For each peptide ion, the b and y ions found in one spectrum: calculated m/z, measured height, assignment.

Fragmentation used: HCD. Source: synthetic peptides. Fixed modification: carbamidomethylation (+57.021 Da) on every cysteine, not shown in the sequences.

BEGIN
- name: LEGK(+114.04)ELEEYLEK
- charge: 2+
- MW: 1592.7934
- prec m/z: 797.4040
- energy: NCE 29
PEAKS
(147.113 28) [y(1)]; (243.134 40) [b(2)]; (276.155 36) [y(2)]; (389.239 27) [y(3)]; (542.293 33) [b(4)]
(552.303 35) [y(4)]; (647.830 33) [y(9)^2]; (671.336 19) [b(5)]; (676.341 81) [y(10)^2]; (681.345 35) [y(5)]
(740.862 29) [y(11)^2]; (784.420 12) [b(6)]; (810.388 52) [y(6)]; (913.463 8) [b(7)]; (923.472 67) [y(7)]
(1042.505 11) [b(8)]; (1052.515 100) [y(8)]; (1205.568 22) [b(9)]; (1294.652 8) [y(9)]; (1318.652 10) [b(10)]
(1351.674 51) [y(10)]; (1447.695 5) [b(11)]; (1480.717 5) [y(11)]
END

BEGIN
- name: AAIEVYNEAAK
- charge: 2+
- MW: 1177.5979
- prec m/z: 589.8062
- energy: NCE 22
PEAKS
(143.081 14) [b(2)]; (147.113 6) [y(1)]; (218.150 7) [y(2)]; (256.166 42) [b(3)]; (289.187 5) [y(3)]
(385.208 40) [b(4)]; (397.706 1) [y(7)^2]; (418.230 4) [y(4)]; (462.227 3) [y(8)^2]; (484.277 28) [b(5)]
(518.769 99) [y(9)^2]; (532.273 20) [y(5)]; (554.288 5) [y(10)^2]; (647.340 5) [b(6)]; (695.336 94) [y(6)]
(761.383 1) [b(7)]; (794.404 82) [y(7)]; (890.425 2) [b(8)]; (923.447 100) [y(8)]; (961.463 2) [b(9)]
(1032.500 3) [b(10)]; (1036.531 17) [y(9)]
END

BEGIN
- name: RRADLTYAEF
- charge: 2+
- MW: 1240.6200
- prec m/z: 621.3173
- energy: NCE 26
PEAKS
(166.086 8) [y(1)]; (295.129 4) [y(2)]; (306.682 2) [b(5)^2]; (313.210 3) [b(2)]; (357.206 5) [b(6)^2]
(366.166 3) [y(3)]; (438.738 13) [b(7)^2]; (474.257 25) [b(8)^2]; (499.274 39) [b(4)]; (529.229 5) [y(4)]
(538.778 100) [b(9)^2]; (630.277 2) [y(5)]; (743.361 13) [y(6)]; (876.469 2) [b(7)]; (947.506 4) [b(8)]
(1076.548 2) [b(9)]
END

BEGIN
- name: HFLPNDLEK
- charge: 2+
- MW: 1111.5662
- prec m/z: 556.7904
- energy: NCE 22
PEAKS
(285.135 100) [b(2)]; (389.239 17) [y(3)]; (398.219 33) [b(3)]; (715.362 67) [y(6)]; (724.341 17) [b(6)]
(828.446 100) [y(7)]; (966.468 17) [b(8)]; (975.515 50) [y(8)]
END

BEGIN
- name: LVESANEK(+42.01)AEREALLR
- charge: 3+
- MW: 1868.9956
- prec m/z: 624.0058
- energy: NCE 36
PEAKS
(175.119 13) [y(1)]; (213.160 13) [b(2)]; (288.203 1) [y(2)]; (379.238 3) [y(6)^2]; (472.324 4) [y(4)]
(479.277 4) [y(8)^2]; (564.330 9) [y(9)^2]; (601.367 3) [y(5)]; (628.852 6) [y(10)^2]; (685.873 12) [y(11)^2]
(721.392 13) [y(12)^2]; (764.908 45) [y(13)^2]; (829.429 100) [y(14)^2]; (878.963 16) [y(15)^2]
END

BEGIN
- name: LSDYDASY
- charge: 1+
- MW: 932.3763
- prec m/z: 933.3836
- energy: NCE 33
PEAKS
(182.081 16) [y(1)]; (201.123 32) [b(2)]; (269.113 23) [y(2)]; (316.150 100) [b(3)]; (340.150 8) [y(3)]
(479.214 9) [b(4)]; (594.241 29) [b(5)]; (665.278 10) [b(6)]
END